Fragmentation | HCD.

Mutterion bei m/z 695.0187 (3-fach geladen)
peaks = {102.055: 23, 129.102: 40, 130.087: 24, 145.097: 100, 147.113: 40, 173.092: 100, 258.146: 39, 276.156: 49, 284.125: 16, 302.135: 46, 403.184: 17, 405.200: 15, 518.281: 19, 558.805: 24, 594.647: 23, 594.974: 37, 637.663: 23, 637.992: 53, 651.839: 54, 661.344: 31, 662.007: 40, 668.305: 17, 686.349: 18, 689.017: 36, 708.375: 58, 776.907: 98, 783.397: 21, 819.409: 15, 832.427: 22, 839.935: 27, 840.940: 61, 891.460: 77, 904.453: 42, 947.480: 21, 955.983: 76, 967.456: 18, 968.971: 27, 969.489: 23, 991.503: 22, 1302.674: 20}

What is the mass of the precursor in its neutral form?
Using (m/z − 1.00728) × 3, the mass is 2082.034 Da.

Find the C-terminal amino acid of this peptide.
Lysine, K.

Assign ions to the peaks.
m/z 147.113: y1
m/z 276.156: y2
m/z 405.200: y3
m/z 518.281: y4
m/z 558.805: y9++
m/z 1302.674: y11
m/z 651.839: y11++
m/z 708.375: y12++
m/z 776.907: y13++
m/z 840.940: y14++
m/z 891.460: y15++
m/z 594.647: y15+++
m/z 955.983: y16++
m/z 637.663: y16+++
m/z 991.503: y17++
m/z 173.092: b2
m/z 302.135: b3
m/z 403.184: b4
m/z 668.305: b6
m/z 967.456: b9
m/z 783.397: b14++
m/z 839.935: b15++
m/z 904.453: b16++
m/z 968.971: b17++
m/z 129.102: y1-H2O
m/z 130.087: y1-NH3
m/z 258.146: y2-H2O
m/z 832.427: y14-NH3++
m/z 947.480: y16-NH3++
m/z 284.125: b3-H2O
m/z 145.097: a2
m/z 689.017: prec-H2O+++
m/z 102.055: imm. E
m/z 637.992: y16+++ isotope

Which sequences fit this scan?
TAETQHIADQVRSQLEEK, firm